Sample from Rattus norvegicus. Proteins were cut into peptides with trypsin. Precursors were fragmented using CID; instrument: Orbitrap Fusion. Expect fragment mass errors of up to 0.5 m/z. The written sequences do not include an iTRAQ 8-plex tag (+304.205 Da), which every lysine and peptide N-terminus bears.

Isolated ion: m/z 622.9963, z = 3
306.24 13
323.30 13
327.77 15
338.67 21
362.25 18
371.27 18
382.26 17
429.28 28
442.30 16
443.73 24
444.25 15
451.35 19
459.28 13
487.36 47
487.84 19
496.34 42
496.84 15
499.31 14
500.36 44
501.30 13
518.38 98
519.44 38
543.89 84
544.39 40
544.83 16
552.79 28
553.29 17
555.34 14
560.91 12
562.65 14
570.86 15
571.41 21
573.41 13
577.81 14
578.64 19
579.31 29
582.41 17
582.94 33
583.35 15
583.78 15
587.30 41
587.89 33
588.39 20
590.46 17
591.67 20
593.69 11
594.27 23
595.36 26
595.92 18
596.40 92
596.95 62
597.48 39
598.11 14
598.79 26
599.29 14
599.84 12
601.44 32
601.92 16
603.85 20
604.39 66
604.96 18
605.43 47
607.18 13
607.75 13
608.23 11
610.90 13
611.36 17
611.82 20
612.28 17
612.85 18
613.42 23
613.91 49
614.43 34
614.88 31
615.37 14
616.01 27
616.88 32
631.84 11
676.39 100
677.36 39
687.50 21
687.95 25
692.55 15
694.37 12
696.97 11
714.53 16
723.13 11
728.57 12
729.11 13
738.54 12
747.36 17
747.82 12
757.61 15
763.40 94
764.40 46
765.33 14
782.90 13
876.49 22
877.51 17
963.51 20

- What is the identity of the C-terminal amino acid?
  R, arginine.

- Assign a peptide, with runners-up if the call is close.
  1. HVISYSLSPFEQR (confidence 99%)

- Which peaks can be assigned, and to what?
  382.26 (y6++); 442.30 (b1+); 496.34 (b6++); 552.79 (b7++); 579.31 (y4+); 596.40 (b8++); 676.39 (y5+); 677.36 (y5+ isotope); 763.40 (y6+); 764.40 (y6+ isotope); 782.90 (b11++); 876.49 (y7+); 963.51 (y8+)

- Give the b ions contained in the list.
  b1, b6, b7, b8 and b11.

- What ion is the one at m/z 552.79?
  At m/z 552.79: b7++, corresponding to the first 7 residues (HVISYSL), charge 2+.